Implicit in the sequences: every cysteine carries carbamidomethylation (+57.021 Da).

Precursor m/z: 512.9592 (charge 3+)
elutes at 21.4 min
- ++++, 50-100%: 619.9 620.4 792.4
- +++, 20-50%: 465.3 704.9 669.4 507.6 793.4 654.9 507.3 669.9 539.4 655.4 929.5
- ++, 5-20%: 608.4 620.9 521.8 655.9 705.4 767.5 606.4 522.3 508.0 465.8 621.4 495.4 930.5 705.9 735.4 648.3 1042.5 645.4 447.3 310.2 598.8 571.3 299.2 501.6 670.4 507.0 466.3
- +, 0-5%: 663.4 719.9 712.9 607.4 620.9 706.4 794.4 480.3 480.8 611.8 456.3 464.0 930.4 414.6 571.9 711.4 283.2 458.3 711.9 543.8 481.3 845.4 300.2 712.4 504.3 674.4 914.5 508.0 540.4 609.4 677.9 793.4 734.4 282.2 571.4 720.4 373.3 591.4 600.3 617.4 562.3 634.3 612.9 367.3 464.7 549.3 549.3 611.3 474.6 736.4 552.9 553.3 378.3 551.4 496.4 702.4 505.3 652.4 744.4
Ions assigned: 549.3 y4; 606.4 y5; 735.4 y6; 792.4 y7; 929.5 y8; 465.3 y8++; 1042.5 y9; 521.8 y9++; 619.9 y11++; 669.4 y12++; 704.9 y13++; 299.2 b3; 495.4 b5; 608.4 b6; 507.3 p-H2O+++; 496.4 b5 13C; 607.4 y5 13C; 609.4 b6 13C; 736.4 y6 13C; 793.4 y7 13C; 930.4 y8 13C
Sequence: KAVPVLHGEGNRLF, 99%
Elemental formula: C70H113N21O18
Calculated monoisotopic mass: 1535.8572 Da
Error: -1.0 ppm
Bonds covered: 9 of 13
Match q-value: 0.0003
Protein match: Aryl-hydrocarbon-interacting protein-like 1 (AIPL1, Q9NZN9)
Residues: 176-189
Organism: Homo sapiens
Specificity: one end was not made by the enzyme
Order taken from the database: P4-V5, N11-F14

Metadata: The analysed material came from Homo sapiens. Recorded for this sample: material: neural retina; clinical group: healthy (no visual impairment). Proteolysis was carried out with chymotrypsin. Acquired on timsTOF Pro 2. Fragment m/z values are accurate only to about 0.5.